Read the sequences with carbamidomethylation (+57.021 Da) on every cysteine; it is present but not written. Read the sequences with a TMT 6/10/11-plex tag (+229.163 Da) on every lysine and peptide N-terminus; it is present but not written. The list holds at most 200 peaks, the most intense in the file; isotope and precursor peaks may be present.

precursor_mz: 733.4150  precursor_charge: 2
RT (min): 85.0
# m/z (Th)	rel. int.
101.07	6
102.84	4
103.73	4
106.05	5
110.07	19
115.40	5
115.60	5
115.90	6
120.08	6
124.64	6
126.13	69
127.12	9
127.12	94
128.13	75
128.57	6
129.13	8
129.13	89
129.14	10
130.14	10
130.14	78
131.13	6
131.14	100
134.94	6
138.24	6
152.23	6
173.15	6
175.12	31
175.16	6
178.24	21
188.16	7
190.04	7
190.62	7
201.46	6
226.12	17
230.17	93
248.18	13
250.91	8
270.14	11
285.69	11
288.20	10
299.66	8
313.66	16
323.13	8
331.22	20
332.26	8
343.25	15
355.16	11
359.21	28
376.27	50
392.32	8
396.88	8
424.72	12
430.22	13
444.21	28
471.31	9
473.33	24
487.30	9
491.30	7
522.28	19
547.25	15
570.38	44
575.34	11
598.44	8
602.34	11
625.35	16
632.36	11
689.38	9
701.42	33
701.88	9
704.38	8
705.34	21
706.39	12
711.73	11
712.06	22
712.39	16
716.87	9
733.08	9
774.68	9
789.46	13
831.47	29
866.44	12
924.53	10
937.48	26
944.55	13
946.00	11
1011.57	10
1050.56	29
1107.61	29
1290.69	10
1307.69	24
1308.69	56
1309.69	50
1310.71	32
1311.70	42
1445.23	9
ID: EYISGSAILQR (99%)
Mods: only the fixed ones | Molecular formula: C62[13C]4H109N16[15N]O20 | Monoisotopic mass: 1464.8139 Da | Precursor error: +1.0 ppm | Intensity explained: 47% | Cleavages seen: 7 of 10 | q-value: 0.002 | Measured neutral mass: 1464.815 Da
Peak annotations: y1+ (175.12) | y8+ (831.47) | y9+ (944.55) | y10+ (1107.61) | b1+ (359.21) | b2+ (522.28) | b6+ (866.44) | b7+ (937.48) | b8+ (1050.56) | b4-H2O+ (704.38) | a1+ (331.22) | imm. Q (101.07) | whole tag (230.17) | tag reporter (126.13) | tag reporter (127.12) | tag reporter (127.12) | tag reporter (128.13) | tag reporter (129.13) | tag reporter (129.13) | tag reporter (129.14) | tag reporter (130.14) | tag reporter (130.14) | tag reporter (131.13) | tag reporter (131.14)

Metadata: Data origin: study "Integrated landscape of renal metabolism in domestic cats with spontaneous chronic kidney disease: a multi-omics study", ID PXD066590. The sample was taken from Felis catus. The sample: material: kidney cortex. The digesting enzyme was trypsin. Acquired on Orbitrap Fusion Lumos.